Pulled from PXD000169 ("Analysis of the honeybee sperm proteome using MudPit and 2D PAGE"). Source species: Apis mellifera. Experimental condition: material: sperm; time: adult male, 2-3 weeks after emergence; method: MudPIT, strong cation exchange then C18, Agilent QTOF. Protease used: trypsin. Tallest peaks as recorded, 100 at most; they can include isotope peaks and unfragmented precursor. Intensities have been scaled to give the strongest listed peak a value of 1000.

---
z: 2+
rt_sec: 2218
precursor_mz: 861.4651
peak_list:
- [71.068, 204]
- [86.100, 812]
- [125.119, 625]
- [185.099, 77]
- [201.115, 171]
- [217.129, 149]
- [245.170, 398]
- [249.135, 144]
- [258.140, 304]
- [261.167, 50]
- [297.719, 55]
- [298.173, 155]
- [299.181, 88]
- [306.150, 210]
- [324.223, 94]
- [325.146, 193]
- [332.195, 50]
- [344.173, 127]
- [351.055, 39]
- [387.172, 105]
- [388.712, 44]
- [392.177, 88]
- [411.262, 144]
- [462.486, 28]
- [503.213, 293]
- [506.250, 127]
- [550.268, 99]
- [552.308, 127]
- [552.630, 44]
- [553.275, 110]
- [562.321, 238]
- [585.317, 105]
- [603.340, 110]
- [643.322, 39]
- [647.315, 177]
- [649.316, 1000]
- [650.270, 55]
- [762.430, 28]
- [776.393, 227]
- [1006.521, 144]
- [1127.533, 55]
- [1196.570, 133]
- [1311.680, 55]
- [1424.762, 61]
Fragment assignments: y5 at 649.316; y6 +I at 762.430; y8 +LM at 1006.521; y11 +SAF at 1311.680; y12 +I at 1424.762; b2 +SP at 185.099; b3 +I at 298.173; b4 +I at 411.262; y2-H2O at 258.140; y11-H2O²⁺ at 647.315; internal SAF at 306.150; internal AFL at 332.195; internal PFEE at 503.213; imm L/I at 86.100
Possible sequences: {"SPIISAFLMIPFEEK": "fairly high"}
PTMs: none | Formula: C82H128N16O22S | Monoisotopic mass: 1720.9110 Da | Mass error: +2.7 ppm | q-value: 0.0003 | Species: Apis mellifera | Precursor neutral mass: 1720.916 Da | Order taken from the database: S1-P2, S5-F7, L8-M9, P11-K15